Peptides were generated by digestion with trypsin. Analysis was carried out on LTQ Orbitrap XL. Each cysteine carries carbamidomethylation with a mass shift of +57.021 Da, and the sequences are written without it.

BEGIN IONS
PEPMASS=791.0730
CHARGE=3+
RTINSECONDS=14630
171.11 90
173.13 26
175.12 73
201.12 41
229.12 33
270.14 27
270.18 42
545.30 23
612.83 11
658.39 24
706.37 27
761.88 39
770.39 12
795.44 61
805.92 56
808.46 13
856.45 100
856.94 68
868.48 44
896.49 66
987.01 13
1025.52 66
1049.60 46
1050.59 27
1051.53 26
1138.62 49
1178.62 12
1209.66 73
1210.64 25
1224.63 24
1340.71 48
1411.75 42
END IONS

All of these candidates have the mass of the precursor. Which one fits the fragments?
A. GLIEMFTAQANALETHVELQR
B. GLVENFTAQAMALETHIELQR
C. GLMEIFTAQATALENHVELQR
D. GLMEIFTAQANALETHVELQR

Best fit: B
Matched b and y ion counts: 3 for A, 18 for B, 3 for C and 3 for D.

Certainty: 0.99
Fragment annotation: y1 at 175.12, y4 at 545.30, y5 at 658.39, y6 at 795.44, y7 at 896.49, y8 at 1025.52, y9 at 1138.62, y10 at 1209.66, y11 at 1340.71, y12 at 1411.75, y12 2+ at 706.37, y13 2+ at 770.39, y14 2+ at 805.92, y15 2+ at 856.45, y17 2+ at 987.01, y18 2+ at 1051.53, b2 at 171.11, b3 at 270.18, y13-NH3 2+ at 761.88, internal VE-CO at 201.12, internal VE at 229.12